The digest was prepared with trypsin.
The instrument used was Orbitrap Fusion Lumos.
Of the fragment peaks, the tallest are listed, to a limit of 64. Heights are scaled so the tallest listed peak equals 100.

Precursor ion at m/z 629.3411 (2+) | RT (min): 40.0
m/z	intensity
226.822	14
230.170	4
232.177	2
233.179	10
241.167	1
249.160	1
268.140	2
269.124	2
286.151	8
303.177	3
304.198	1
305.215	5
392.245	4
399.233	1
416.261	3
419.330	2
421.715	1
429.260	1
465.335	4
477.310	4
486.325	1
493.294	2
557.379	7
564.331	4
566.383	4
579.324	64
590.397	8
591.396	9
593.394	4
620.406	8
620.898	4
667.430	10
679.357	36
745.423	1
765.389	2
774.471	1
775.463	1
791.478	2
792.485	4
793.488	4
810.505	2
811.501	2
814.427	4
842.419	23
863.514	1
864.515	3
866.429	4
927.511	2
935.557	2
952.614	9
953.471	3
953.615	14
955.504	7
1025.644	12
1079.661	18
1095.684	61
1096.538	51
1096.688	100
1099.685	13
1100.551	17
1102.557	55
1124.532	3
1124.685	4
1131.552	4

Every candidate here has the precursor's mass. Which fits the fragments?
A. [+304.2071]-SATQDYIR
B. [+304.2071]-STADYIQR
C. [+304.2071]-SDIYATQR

Candidate B. Matched b and y fragment ions: 3 for A, 11 for B and 4 for C.

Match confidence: almost certain, 99%
Fragment assignments: 286.151 y2-NH3; 303.177 y2; 305.215 cleaved tag; 392.245 b1; 399.233 y3-NH3; 416.261 y3; 493.294 b2; 564.331 b3; 579.324 y4; 679.357 b4; 765.389 y6; 814.427 a5; 842.419 b5; 866.429 y7; 927.511 a6; 955.504 b6